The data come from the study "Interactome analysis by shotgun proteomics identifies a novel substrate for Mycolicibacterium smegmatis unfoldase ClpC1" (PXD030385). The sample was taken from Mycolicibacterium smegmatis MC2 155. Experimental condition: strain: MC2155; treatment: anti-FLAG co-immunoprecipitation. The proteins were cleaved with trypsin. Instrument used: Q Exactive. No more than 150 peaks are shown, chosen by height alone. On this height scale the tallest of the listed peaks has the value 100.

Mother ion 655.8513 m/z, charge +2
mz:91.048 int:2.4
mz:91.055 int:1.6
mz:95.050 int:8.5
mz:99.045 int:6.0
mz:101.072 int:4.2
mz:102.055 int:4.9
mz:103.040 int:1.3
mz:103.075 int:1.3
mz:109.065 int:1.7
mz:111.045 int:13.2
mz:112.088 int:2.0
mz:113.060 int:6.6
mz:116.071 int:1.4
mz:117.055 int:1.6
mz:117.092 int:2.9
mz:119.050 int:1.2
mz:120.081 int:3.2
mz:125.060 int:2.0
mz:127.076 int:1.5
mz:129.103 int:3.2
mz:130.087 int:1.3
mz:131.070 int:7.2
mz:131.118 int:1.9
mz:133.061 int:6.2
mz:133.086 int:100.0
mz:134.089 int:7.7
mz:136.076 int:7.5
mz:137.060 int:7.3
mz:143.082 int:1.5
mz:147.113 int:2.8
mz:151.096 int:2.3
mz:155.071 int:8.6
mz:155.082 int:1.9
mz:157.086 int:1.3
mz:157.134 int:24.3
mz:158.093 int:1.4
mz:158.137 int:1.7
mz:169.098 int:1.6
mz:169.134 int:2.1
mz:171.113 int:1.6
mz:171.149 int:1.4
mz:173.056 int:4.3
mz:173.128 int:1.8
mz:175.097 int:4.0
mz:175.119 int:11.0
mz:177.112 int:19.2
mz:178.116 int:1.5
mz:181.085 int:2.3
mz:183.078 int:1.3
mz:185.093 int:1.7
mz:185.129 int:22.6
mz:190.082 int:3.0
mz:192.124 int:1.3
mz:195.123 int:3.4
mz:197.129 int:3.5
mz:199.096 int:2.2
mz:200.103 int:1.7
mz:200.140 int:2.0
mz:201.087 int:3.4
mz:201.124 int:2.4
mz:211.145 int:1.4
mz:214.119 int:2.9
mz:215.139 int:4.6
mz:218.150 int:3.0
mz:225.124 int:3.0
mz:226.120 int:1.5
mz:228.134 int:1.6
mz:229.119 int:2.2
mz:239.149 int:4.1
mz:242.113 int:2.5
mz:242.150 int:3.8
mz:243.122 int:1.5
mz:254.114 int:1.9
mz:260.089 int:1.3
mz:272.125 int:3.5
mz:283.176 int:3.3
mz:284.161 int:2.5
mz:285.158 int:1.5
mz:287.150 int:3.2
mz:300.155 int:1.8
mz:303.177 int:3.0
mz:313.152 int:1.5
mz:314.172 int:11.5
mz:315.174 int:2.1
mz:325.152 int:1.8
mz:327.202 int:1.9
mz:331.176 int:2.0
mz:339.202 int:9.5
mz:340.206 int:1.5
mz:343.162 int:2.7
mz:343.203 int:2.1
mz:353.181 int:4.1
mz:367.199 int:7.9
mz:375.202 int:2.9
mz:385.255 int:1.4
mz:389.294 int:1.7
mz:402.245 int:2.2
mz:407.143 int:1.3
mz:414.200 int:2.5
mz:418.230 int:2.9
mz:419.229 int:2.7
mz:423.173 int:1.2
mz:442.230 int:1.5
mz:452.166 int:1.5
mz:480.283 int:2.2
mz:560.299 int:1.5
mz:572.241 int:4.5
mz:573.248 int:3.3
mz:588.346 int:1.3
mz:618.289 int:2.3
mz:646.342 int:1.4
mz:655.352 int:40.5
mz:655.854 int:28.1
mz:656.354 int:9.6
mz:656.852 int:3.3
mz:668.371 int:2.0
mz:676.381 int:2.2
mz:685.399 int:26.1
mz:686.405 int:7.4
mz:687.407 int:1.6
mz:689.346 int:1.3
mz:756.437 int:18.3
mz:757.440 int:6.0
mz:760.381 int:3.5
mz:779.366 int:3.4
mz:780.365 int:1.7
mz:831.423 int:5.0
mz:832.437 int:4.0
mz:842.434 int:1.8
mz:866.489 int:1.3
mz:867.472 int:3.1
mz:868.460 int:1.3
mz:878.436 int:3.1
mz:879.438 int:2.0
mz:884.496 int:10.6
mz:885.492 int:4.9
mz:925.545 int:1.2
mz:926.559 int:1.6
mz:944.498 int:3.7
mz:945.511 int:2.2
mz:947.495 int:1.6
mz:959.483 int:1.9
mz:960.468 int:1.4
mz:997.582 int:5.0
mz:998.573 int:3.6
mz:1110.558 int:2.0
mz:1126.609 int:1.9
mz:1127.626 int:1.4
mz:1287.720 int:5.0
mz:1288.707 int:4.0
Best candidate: [Gln->pyro-Glu]-QAAILAAEAAAEAK 90%
PTMs: cyclisation to pyroglutamate on the N-terminus; Elemental formula: C57H95N15O20; Monoisotopic mass: 1309.6878 Da; Share of listed intensity explained: 15%; Cleavages seen: 9 of 13; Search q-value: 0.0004; From protein: Spfh domain/band 7 family protein, putative (MSMEG_1517, A0QSL1); Location: 327-340; Protein's organism: Mycolicibacterium smegmatis; Measured neutral mass: 1309.688 Da; Order not shown by the fragments: Q1-A2, E8-A10, A11-E12
Peaks accounted for:
- 147.11: y1
- 218.15: y2
- 418.23: y4
- 689.35: y7
- 760.38: y8
- 831.42: y9
- 183.08: b2
- 254.11: b3
- 367.20: b4
- 480.28: b5
- 129.10: y1-H2O
- 130.09: y1-NH3
- 200.14: y2-H2O
- 201.12: y2-NH3
- 155.08: a2
- 226.12: a3
- 339.20: a4
- 655.85: precursor²⁺
- 101.07: immonium Q
- 102.06: immonium E
- 340.21: a4 13C
- 656.35: precursor²⁺ 13C
- 656.85: precursor²⁺ 13C2